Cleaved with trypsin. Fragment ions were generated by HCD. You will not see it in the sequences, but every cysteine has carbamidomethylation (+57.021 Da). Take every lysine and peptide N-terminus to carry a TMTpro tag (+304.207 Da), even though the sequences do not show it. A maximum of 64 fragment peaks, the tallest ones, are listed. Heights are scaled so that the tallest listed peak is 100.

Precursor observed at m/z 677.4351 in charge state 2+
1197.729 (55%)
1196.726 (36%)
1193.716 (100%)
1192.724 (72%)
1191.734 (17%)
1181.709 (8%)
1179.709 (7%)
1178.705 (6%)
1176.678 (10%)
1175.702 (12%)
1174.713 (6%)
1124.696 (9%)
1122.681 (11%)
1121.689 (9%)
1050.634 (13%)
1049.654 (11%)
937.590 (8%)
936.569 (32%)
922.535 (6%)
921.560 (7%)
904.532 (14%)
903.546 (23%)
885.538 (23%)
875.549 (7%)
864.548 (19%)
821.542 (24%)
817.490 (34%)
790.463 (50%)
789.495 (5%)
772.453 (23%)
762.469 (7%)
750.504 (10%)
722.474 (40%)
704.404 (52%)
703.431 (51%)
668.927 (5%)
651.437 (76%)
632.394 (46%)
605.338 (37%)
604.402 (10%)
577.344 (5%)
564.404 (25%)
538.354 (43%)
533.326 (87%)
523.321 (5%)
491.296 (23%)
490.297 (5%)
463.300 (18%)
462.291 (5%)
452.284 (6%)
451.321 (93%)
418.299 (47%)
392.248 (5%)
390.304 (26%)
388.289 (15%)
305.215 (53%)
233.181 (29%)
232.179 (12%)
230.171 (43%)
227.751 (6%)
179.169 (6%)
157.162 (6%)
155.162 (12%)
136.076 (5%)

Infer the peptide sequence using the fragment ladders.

The precursor ion at m/z 677.4351 carries charge 2+, so its neutral mass is 1352.856 Da.

y ions read from the C-terminal end; the starting point is water plus a proton (19.018):
y1 451.321: +432.303 = K(+304.21)
y2 564.404: +113.083 = L/I
y3 651.437: +87.033 = S
y4 722.474: +71.037 = A
y5 821.542: +99.068 = V
y6 936.569: +115.027 = D
MH+ - last y ion: 417.29 = L/I with the terminal +304.21

Beginning at a proton (1.007), read the b ions from the N-terminus:
b1 418.299: +417.292 = L/I with the terminal +304.21
b2 533.326: +115.027 = D
b3 632.394: +99.068 = V
b4 703.431: +71.037 = A
b5 790.463: +87.032 = S
b6 903.546: +113.083 = L/I
From the final b ion to the whole peptide (MH+ minus water): 432.31 = K(+304.21)

Calculated mass 1352.852 Da; matched peptide IDVASIK. The ladders do not distinguish L from I.

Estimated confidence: 99%
Peak assignments:
305.215	intact tag
390.304	a1+
418.299	b1+
451.321	y1+
533.326	b2+
564.404	y2+
604.402	a3+
632.394	b3+
651.437	y3+
668.927	p-NH3++
703.431	b4+
722.474	y4+
762.469	a5+
772.453	b5-H2O+
790.463	b5+
821.542	y5+
875.549	a6+
885.538	b6-H2O+
903.546	b6+
936.569	y6+